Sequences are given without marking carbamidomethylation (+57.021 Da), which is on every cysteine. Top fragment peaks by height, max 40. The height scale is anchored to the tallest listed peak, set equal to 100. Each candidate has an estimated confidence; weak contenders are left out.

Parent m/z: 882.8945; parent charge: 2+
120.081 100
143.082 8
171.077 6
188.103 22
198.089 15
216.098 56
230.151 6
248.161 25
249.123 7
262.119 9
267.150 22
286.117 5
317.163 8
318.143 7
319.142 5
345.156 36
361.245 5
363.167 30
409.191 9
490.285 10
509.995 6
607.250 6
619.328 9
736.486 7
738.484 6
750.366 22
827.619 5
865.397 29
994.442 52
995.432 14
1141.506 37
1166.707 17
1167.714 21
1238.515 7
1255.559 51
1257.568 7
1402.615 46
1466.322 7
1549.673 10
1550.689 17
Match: NTFFNFEDMQ[+0.9840]EITK
How sure: 99%
PTMs: deamidation on Q10
Formula: C79H113N17O27S
Theoretical neutral mass: 1763.7713 Da
Precursor mass error: +1.8 ppm
Backbone bonds with an ion: 11 of 13
Neutral mass: 1763.774 Da
Residues whose order the peaks leave open: N1-T2, T13-K14
Fragment annotation:
y2 248.161
y3 361.245
y4 490.285
y5 619.328
y6 750.366
y7 865.397
y8 994.442
y9 1141.506
y10 1255.559
y11 1402.615
y12 1549.673
b2 216.098
b3 363.167
y2-H2O 230.151
y10-NH3 1238.515
b2-H2O 198.089
b3-H2O 345.156
b5-NH3 607.250
a2 188.103
internal TF 249.123
internal FN 262.119
Imm-F 120.081
y12 M+1 1550.689

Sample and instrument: Sampled organism(s): Homo sapiens. How were the ions fragmented? By HCD.